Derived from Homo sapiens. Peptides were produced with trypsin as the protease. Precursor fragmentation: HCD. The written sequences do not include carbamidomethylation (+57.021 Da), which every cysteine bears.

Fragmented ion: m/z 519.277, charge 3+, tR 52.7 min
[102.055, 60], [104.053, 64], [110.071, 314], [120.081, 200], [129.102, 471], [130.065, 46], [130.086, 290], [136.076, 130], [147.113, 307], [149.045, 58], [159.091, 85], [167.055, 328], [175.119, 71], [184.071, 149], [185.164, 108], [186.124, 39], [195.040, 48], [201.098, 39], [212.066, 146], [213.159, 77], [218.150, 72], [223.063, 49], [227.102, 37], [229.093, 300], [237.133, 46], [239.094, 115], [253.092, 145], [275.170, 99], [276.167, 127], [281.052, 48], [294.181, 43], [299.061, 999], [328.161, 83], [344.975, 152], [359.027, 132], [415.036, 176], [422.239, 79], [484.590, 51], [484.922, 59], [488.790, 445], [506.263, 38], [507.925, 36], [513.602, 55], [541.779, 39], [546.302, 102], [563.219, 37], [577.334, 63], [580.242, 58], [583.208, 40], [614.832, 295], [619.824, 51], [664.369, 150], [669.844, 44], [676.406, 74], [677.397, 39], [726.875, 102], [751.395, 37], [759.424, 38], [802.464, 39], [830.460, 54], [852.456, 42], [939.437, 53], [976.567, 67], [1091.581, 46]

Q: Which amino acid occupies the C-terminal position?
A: Lysine, symbol K.

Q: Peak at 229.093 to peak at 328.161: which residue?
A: Peak-to-peak difference 99.068; matches valine (V), residue mass 99.068.

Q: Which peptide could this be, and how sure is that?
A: {"NNVHDWRLVFGAK": "99%"}

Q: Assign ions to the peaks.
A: 110.07 (immonium H), 120.08 (immonium F), 129.10 (y1-H2O), 130.09 (y1-NH3), 147.11 (y1), 159.09 (immonium W), 185.16 (internal-LV-CO), 201.10 (a2), 212.07 (b2-NH3), 213.16 (internal-LV), 218.15 (y2), 229.09 (b2), 237.13 (internal-VH), 253.09 (internal-HD), 275.17 (y3), 328.16 (b3), 422.24 (y4), 488.79 (y8²⁺), 513.60 (parent-NH3³⁺), 546.30 (y9²⁺), 563.22 (b5-NH3), 580.24 (b5), 614.83 (y10²⁺), 664.37 (y11²⁺), 669.84 (b11²⁺), 976.57 (y8)

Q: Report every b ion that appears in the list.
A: b2, b3, b5 and b11.